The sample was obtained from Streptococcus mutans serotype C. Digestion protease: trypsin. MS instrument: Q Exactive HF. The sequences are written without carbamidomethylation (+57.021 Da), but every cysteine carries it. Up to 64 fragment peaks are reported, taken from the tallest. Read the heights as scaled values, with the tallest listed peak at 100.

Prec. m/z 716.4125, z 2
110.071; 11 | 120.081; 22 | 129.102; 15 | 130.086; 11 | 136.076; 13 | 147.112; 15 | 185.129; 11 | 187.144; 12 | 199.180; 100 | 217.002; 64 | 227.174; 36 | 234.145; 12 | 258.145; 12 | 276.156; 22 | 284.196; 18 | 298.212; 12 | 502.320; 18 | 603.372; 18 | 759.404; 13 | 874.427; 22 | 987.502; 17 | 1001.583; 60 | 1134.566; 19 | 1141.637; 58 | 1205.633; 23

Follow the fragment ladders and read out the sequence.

The precursor, m/z 716.4125 with charge state 2+, has neutral mass 1430.810 Da.

Here is the y series, read from the C-terminus and starting from water plus a proton (19.018):
y1 147.112: +128.094 = K
y2 276.156: +129.044 = E
y4 502.320: +226.164 = possibly L/I + L/I
y5 603.372: +101.052 = T
y(n) 1001.583: +398.211 = a gap, not read here
y(n) 1205.633: +204.050 = a gap that could be G + M(+15.99)
Gap from the last y ion to MH+: 226.18 = possibly L/I + L/I

b series, N-terminal residue first, counted from a proton (1.007):
b2 227.174: +226.167 = possibly L/I + L/I
b3 284.196: +57.022 = G

Across the two ladders, b 284.196 to the complement of y 1001.583: 147.05 = M(+15.99)

Partial sequence: [226.167]GM[+15.9949][398.211]T[226.164]EK.

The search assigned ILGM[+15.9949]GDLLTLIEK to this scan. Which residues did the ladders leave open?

226.167: IL, 226.168 by calculation
398.211: GDLL, 398.217 by calculation
226.164: LI, 226.168 by calculation
Calculated mass 1430.805 Da; observed 1430.810 Da.

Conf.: confident
Ion assignments:
y1	147.112
y2	276.156
y4	502.320
y5	603.372
y9	1001.583
y11	1205.633
b2	227.174
b3	284.196
y1-H2O	129.102
y1-NH3	130.086
y2-H2O	258.145
y11-CH4SO	1141.637
a2	199.180